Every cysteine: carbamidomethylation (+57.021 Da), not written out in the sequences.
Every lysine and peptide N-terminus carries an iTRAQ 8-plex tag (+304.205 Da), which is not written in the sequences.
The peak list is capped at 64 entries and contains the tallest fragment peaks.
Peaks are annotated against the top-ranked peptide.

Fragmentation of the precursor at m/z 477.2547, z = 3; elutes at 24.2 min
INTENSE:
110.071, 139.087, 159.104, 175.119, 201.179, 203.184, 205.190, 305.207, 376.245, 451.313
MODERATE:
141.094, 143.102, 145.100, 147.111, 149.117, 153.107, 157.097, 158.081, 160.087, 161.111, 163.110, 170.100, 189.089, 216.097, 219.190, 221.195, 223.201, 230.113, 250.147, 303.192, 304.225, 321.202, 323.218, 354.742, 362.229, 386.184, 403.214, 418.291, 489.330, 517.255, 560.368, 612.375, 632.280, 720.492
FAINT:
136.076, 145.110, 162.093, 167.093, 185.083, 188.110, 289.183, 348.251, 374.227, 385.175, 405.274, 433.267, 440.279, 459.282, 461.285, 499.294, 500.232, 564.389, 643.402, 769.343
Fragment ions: y1 at 175.12, y3 at 403.21, y4 at 517.26, y5 at 632.28, y6 at 769.34, y6^2 at 385.18, b1 at 376.25, b2 at 489.33, b3 at 560.37, y3-NH3 at 386.18, y4-NH3 at 500.23, b4-H2O at 643.40, a1 at 348.25, imm. H at 110.07
Putative IDs: {"ALATHDNPMR": "99%"}
Modified residues: only the fixed ones; Elemental formula: C53[13C]7H100N19[15N]O18S; Intensity explained: 29%; Bond coverage: 8 of 9; Cleavage: one end was not made by the enzyme

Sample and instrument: Sample: Sus scrofa domesticus. Muscle lysed in SDS/urea buffer with PMSF, reduced with TCEP, alkylated with iodoacetamide, trypsin digested, iTRAQ 8-plex labelled, pooled and fractionated; nano-LC-MS/MS on an Orbitrap instrument. Conditions of this sample: run type: fraction series; strain: Duroc x Landrace x Large White crossbred; material: longissimus dorsi skeletal muscle; multiplexed diets: control (1.31% lysine), lysine deficiency (0.83% lysine), lysine rescue, pooled reference; fraction: 14. Digest: trypsin. Acquisition: HCD on Orbitrap Fusion.